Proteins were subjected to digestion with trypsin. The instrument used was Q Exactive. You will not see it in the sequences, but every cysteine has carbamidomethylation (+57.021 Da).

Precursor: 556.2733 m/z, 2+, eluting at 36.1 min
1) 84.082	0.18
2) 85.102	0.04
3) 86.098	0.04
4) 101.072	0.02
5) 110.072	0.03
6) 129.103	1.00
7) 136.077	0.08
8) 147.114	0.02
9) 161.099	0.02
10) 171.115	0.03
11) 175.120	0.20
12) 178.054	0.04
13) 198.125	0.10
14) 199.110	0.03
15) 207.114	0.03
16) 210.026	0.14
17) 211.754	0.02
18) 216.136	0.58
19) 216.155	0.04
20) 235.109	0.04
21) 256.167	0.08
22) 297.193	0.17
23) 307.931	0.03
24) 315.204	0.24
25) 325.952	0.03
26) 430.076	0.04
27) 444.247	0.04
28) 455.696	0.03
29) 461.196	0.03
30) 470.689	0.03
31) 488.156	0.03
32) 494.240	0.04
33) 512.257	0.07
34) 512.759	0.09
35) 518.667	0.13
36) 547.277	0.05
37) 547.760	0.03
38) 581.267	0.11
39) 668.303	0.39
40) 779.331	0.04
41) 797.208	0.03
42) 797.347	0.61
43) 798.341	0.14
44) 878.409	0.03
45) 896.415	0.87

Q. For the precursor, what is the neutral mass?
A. 1110.532 Da, the result of (m/z minus 1.00728) times 2.

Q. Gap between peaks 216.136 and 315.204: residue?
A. For a gap of 99.068, the match is valine (V), with residue mass 99.068.

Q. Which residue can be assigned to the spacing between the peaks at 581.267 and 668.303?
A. It works out to 87.036, which fits serine (S) (residue mass 87.032).

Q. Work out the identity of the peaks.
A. y1 175.120 | y4 494.240 | y5 581.267 | y6 668.303 | y7 797.347 | y8 896.415 | y9(2+) 512.759 | b2 216.136 | b3 315.204 | b4 444.247 | y7-H2O 779.331 | y8-H2O 878.409 | b2-H2O 198.125 | b2-NH3 199.110 | b3-H2O 297.193 | precursor-NH3(2+) 547.760 | imm K-NH3 84.082

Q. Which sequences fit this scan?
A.
- SKVESSGFDR | 0.99

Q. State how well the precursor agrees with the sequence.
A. Expected m/z 556.2726; deviation +1.3 ppm.

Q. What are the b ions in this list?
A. b2, b3 and b4.

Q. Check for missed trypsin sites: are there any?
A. Missed cleavages: 1; C-terminal to K2.

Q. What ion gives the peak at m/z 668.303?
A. You are looking at y6 at m/z 668.303, which corresponds to the last 6 residues (SSGFDR), charge 1+.